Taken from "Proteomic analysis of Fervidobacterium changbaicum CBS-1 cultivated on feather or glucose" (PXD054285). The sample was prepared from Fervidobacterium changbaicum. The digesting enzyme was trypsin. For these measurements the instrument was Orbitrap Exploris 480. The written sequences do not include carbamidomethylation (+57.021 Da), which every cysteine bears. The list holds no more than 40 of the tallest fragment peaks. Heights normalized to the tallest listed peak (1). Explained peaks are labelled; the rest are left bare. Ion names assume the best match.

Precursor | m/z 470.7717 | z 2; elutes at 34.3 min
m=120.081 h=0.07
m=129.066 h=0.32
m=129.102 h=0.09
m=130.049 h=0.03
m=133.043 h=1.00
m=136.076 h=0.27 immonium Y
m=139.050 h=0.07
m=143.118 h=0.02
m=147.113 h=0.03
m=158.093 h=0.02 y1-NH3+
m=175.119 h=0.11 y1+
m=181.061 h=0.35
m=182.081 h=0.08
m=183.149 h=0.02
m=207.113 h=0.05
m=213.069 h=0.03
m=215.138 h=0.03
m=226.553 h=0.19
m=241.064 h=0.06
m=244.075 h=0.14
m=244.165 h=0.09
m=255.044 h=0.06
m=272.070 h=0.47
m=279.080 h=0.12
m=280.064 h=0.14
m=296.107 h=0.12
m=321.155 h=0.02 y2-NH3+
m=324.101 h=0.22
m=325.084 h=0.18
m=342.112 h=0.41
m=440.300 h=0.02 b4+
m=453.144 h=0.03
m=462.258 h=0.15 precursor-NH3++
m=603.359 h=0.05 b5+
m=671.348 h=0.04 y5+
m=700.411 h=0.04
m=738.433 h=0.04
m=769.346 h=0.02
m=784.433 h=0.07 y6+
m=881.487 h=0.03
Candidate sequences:
1) RLGLYYR (confidence 0.90)
Chemical formula: C44H69N13O10
Precursor error: -0.2 ppm
Matched intensity: 14%
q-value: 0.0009